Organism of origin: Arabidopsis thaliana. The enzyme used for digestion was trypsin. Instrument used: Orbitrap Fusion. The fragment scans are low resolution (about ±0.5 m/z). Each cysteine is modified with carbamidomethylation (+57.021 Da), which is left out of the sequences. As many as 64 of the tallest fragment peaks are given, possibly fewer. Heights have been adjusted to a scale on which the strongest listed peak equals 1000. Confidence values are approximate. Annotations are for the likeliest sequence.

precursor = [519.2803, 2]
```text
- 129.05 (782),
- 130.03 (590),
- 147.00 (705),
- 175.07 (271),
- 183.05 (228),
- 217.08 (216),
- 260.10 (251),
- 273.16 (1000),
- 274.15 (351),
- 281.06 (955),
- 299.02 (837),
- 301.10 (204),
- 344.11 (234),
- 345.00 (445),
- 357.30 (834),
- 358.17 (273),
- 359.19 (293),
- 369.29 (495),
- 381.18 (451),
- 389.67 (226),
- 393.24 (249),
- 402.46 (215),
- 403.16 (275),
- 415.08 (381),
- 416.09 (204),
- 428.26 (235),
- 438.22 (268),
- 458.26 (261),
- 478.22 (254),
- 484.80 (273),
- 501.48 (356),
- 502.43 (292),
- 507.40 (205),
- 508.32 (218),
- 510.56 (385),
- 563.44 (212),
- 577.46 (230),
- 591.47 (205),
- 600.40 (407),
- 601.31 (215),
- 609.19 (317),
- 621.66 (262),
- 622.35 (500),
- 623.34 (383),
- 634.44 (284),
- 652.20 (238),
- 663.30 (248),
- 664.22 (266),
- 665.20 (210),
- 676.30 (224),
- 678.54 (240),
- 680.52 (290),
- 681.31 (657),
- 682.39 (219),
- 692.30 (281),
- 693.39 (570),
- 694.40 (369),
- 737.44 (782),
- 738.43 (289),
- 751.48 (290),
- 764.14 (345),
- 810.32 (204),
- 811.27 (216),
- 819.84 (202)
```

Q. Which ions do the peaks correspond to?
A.
147.00: y1 +K
260.10: y2 +L
357.30: y3 +P
600.40: y6 +SGV
737.44: y7 +H
369.29: y7²⁺
301.10: b2 +NW
438.22: b3 +H
681.31: b6 +SGV
129.05: y1-H2O
663.30: b6-H2O
273.16: a2
510.56: parent-H2O²⁺
358.17: y3 13C
601.31: y6 13C
682.39: b6 13C
738.43: y7 13C

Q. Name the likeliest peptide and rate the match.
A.
1) NWHSGVPLK, probability 0.99

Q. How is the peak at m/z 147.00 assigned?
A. What appears at m/z 147.00 is y1, namely the last residue (K), charge 1+.

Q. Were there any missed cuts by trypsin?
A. No missed sites.

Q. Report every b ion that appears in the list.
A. b2, b3 and b6.

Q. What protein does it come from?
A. Protein PLASTID TRANSCRIPTIONALLY ACTIVE 14 (PTAC14, Q84JF5), residues 231 to 239; the same sequence is also encoded elsewhere (other genes: 3).